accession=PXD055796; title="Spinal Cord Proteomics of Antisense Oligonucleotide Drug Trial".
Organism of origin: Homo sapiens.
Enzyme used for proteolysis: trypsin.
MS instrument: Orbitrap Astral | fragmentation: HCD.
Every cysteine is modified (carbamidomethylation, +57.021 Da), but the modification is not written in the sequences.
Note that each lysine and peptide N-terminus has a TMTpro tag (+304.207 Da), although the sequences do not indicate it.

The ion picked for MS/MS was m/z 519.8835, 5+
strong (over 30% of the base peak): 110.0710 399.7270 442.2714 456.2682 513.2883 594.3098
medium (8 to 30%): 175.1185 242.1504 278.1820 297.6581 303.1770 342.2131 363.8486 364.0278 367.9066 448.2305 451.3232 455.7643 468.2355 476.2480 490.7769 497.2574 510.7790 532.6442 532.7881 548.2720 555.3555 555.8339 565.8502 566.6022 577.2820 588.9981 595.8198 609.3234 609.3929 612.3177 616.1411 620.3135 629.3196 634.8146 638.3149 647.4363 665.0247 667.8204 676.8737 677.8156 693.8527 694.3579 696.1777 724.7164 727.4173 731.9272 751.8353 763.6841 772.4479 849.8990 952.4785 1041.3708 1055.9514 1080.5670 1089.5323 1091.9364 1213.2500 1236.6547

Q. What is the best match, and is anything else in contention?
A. HLQDINIATPVHNMLPGHQR (prob. 0.99)

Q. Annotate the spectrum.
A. imm(H) at 110.0710, y1 at 175.1185, internal LQ at 242.1504, b2++ at 278.1820, y5++ at 297.6581, y2 at 303.1770, b3++ at 342.2131, y9+++ at 363.8486, b4++ at 399.7270, b1 at 442.2714, internal PVHN at 448.2305, b5++ at 456.2682, y8-NH3++ at 468.2355, y4 at 497.2574, b6++ at 513.2883, b2 at 555.3555, y5-NH3 at 577.2820, y5 at 594.3098, y11-NH3++ at 634.8146, y12++ at 693.8527, y12++ isotope at 694.3579, y8 at 952.4785, y9 at 1089.5323

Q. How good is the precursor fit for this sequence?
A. The calculated m/z comes out at 519.8838, for an error of -0.5 ppm.

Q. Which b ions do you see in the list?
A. b1, b2, b3, b4, b5 and b6.